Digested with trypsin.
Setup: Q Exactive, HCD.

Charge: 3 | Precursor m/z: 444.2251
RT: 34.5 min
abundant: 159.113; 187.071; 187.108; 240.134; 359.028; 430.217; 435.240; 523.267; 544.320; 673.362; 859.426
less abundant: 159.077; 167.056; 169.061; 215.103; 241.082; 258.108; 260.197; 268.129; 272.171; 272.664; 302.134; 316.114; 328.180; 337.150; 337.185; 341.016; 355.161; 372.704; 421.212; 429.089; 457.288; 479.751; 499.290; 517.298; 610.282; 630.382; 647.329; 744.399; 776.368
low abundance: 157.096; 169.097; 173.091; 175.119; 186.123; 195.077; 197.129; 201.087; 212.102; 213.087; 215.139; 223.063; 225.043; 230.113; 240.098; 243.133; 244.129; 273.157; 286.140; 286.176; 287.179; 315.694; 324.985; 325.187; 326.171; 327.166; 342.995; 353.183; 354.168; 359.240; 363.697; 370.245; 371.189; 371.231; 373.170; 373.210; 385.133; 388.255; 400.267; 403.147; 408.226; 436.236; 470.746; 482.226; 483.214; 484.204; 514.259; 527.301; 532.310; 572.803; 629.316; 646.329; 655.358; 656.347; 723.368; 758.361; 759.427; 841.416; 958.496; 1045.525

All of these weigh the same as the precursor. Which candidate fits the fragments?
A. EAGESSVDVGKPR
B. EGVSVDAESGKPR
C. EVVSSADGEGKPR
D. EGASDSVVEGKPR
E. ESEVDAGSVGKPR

B fits best.

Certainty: 0.99
Identified fragments: 175.119: y1, 272.171: y2, 400.267: y3, 457.288: y4, 544.320: y5, 272.664: y5^2, 673.362: y6, 337.185: y6^2, 744.399: y7, 372.704: y7^2, 859.426: y8, 430.217: y8^2, 958.496: y9, 479.751: y9^2, 1045.525: y10, 523.267: y10^2, 572.803: y11^2, 187.071: b2, 286.140: b3, 373.170: b4, 655.358: y6-H2O, 328.180: y6-H2O^2, 363.697: y7-H2O^2, 841.416: y8-H2O, 421.212: y8-H2O^2, 470.746: y9-H2O^2, 514.259: y10-H2O^2, 169.061: b2-H2O, 268.129: b3-H2O, 355.161: b4-H2O, 159.077: a2, 157.096: int GV, 159.113: int VS-CO, 169.097: int VS-H2O, 173.091: int AE-CO, 186.123: int GK, 187.108: int VS, 201.087: int AE, 215.103: int VD, 244.129: int GVS, 273.157: int SGK, 286.176: int VSV, 302.134: int SVD, 316.114: int DAE, 403.147: int DAES